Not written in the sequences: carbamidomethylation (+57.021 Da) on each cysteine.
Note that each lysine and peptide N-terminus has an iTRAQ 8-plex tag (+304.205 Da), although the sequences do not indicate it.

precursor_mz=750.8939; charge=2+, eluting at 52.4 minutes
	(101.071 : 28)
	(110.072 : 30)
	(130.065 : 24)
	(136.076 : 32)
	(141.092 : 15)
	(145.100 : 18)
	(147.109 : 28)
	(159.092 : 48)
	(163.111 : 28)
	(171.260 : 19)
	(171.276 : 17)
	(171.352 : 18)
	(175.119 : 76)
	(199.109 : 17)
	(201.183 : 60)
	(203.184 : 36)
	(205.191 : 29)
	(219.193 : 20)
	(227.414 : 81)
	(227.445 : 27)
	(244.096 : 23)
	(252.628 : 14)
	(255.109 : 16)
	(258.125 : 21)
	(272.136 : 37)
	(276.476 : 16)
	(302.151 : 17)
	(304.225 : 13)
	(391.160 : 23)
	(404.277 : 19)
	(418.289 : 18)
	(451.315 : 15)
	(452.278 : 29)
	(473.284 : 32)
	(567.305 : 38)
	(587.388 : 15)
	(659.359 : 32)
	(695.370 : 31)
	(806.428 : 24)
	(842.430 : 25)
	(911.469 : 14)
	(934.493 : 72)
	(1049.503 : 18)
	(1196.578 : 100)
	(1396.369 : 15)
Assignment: FDQFWAINR
Est. probability: 99%
Modified residues: only the fixed ones
Calculated monoisotopic mass: 1499.7828 Da
Mass error: -6.4 ppm
Backbone bonds with an ion: 6 of 8
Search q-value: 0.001
Measured neutral mass: 1499.773 Da
Stretches of unproven order: A6-N8
Explained peaks:
m/z 101.071: imm. Q
m/z 159.092: imm. W
m/z 175.119: y(1)
m/z 272.136: y(2)-NH3
m/z 391.160: internal-DQF
m/z 452.278: b(1)
m/z 473.284: y(4)
m/z 567.305: b(2)
m/z 659.359: y(5)
m/z 695.370: b(3)
m/z 806.428: y(6)
m/z 842.430: b(4)
m/z 934.493: y(7)
m/z 1049.503: y(8)

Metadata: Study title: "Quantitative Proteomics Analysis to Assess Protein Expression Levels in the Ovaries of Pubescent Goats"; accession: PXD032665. Sample species: Capra hircus. Experimental condition: strain: Anhui white goat; material: ovary; itraq mix: prepubertal and pubertal ovaries. Enzymatic digestion was performed using trypsin. The spectra were recorded on Q Exactive HF.